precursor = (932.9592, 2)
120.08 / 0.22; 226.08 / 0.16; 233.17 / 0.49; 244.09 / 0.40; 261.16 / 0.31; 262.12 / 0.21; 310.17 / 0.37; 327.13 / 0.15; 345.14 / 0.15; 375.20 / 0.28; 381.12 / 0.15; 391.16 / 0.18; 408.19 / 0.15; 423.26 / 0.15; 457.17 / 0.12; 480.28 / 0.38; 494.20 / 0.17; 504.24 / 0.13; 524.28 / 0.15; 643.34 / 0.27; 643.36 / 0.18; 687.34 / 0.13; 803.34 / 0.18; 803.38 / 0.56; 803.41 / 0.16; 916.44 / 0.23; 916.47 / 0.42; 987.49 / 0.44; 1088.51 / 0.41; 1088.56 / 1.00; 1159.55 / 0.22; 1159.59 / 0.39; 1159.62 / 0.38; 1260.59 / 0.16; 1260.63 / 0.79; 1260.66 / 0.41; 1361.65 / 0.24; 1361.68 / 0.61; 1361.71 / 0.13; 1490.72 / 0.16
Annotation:
  120.08 immonium F
  226.08 internal-NE-H2O
  233.17 a2
  244.09 internal-NE
  261.16 b2
  262.12 internal-FN
  310.17 y2
  327.13 internal-NET-H2O
  345.14 internal-NET
  375.20 b3
  381.12 internal-C(+57.02)YG
  391.16 internal-FNE
  423.26 y3
  480.28 y4
  494.20 internal-LC(+57.02)YG
  504.24 b4
  643.34 y5
  803.38 y6
  916.47 y7
  987.49 y8
  1088.56 y9
  1159.59 y10
  1260.63 y11
  1361.68 y12
  1490.72 y13
Match: LFNETTATALC(+57.02)YGIYK, very strong
PTMs: carbamidomethylation on C11
Theoretical neutral mass: 1863.9077 Da
Backbone bonds with an ion: 13 of 15
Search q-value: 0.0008
Neutral mass: 1863.904 Da
Residues whose order the peaks leave open: L1-F2, Y15-K16

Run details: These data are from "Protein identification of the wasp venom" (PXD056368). The sample: organism: Vespa mandarinia; material: venom sac (female wasp); extract: acetone-precipitated protein, SDS-PAGE in-gel tryptic digest. Proteolysis was carried out with trypsin. What were the spectra measured on? TripleTOF 5600+.